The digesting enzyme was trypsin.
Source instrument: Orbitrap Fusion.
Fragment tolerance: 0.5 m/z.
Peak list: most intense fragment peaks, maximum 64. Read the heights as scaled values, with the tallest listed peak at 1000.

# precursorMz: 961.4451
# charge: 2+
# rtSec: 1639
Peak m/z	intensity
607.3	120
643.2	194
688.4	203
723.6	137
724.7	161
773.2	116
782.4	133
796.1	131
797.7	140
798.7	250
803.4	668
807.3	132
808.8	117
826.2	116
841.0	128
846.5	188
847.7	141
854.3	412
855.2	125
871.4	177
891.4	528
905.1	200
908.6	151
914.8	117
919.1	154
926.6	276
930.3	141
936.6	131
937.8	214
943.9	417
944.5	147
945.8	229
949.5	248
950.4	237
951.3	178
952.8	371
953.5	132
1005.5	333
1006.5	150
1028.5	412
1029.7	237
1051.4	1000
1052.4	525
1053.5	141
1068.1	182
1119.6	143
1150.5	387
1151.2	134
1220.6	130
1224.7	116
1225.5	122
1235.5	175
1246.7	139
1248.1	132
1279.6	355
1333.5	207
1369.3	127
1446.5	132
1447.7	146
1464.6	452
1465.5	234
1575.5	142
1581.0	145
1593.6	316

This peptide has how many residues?
Its length is 17 residues.

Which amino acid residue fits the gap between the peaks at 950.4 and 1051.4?
The peaks are 101.0 apart, matching threonine (T) with residue mass 101.0.

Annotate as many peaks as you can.
y9 at 1051.4, y7 at 803.4, y9 M+1 at 1052.4, y13 at 1464.6, y15^2 or b8-17 at 854.3, y10 at 1150.5, precursor-18^2 at 952.8, y11 at 1279.6, y14 or b14 at 1593.6, y8 at 950.4, y13 M+1 at 1465.5, y6 at 688.4, b6 at 643.2, y8 M+1 at 951.3, b8 at 871.4, b10 at 1119.6, b13-18 or y13-18 at 1446.5

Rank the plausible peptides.
TLNEGQEVTFDTEEGPR [high]

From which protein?
Cold-shock protein (B2M23_10720, A0AAC9QUR8), residues 40 to 56.